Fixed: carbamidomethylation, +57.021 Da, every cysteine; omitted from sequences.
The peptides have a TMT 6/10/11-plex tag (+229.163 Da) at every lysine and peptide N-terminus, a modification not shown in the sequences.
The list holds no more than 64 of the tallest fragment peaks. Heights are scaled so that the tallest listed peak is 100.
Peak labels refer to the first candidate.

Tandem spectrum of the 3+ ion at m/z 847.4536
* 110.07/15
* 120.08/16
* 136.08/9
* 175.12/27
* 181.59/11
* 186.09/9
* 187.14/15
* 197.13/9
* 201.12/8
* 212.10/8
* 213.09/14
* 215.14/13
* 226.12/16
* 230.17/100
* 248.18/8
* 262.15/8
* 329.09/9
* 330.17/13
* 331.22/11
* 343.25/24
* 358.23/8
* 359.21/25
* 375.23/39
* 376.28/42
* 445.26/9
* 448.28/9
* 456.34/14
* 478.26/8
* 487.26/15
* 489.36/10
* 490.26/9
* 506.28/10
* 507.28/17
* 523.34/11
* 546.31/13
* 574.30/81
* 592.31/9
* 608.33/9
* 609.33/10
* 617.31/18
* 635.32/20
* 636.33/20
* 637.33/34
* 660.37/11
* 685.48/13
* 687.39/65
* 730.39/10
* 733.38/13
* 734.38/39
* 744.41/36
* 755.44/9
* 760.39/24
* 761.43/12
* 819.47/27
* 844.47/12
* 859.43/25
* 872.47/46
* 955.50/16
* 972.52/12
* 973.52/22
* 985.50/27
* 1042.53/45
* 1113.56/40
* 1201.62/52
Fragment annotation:
y1 +R: 175.12
y2 +S: 262.15
y3 +L: 375.23
y4 +D: 490.26
y7 +GNV: 760.39
y9 +PQ: 985.50
y10 +G: 1042.53
y11 +A: 1113.56
b2 +NT: 445.26
b3 +E: 574.30
b4 +I: 687.39
b5 +G: 744.41
b6 +Q: 872.47
b7 +T: 973.52
b9 +LD: 1201.62
b7-H2O: 955.50
a3: 546.31
a6: 844.47
internal GQ: 186.09
internal TL-CO: 187.14
internal TL-H2O: 197.13
internal LS: 201.12
internal TL: 215.14
internal PQ: 226.12
internal TLD: 330.17
cleaved tag: 230.17
Candidates: {"NTEIGQTLDLIAGPQGNVDLSR": 0.98}
PTMs: only the fixed ones | Formula: C105[13C]4H183N30[15N]O38 | Mass error: -2.2 ppm | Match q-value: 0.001 | Cleavage: one end was not made by the enzyme | Residues whose order the peaks leave open: N1-T2, L8-D9, P14-Q15, G16-V18

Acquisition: Species of origin: Sus scrofa domesticus. Conditions of this sample: material: lung tissue; tmt mix: control and hydrogen sulfide inhalation lung samples; fraction: fraction 4. The protease used was trypsin. Measured on Orbitrap Fusion Lumos (HCD).